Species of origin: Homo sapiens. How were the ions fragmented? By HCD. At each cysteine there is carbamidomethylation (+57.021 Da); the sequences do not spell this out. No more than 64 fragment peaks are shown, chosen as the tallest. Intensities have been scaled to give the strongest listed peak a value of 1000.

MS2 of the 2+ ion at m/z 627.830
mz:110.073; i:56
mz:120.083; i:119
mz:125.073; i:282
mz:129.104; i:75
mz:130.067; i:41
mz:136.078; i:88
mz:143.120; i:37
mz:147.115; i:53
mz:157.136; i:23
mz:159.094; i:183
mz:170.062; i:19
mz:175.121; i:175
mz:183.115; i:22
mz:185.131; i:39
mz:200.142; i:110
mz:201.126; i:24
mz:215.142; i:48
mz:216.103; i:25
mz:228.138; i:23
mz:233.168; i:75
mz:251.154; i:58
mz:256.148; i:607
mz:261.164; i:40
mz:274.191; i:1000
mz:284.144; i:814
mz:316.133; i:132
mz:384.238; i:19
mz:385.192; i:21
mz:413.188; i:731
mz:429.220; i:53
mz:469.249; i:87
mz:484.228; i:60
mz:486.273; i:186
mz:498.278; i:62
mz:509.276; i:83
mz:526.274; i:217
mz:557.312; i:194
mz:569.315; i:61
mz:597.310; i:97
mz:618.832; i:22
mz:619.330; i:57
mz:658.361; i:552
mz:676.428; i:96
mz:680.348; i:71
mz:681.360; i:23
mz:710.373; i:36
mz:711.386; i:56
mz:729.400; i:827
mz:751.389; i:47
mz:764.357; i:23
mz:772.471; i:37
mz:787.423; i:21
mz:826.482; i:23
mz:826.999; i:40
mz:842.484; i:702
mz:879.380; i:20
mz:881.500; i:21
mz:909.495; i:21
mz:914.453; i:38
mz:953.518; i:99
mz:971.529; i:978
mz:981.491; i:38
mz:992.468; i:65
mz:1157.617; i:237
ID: PWELATAPDVR, 0.99
PTMs: none | Chemical formula: C57H87N15O17 | Measured neutral mass: 1253.645 Da
Peaks accounted for:
274.19  y2
971.53  y9
729.40  y7
284.14  b2
413.19  b3
842.48  y8
256.15  a2
658.36  y6
1157.62  y10
526.27  b4
557.31  y5
486.27  y4
159.09  imm(W)
175.12  y1
316.13  internal WE
953.52  y9-H2O
597.31  b5
469.25  y4-NH3
680.35  b6-H2O
498.28  a4
569.32  a5
711.39  y7-H2O
429.22  internal WEL
751.39  b7-H2O
185.13  internal LA
157.14  internal LA-CO
618.83  parent-H2O++
385.19  a3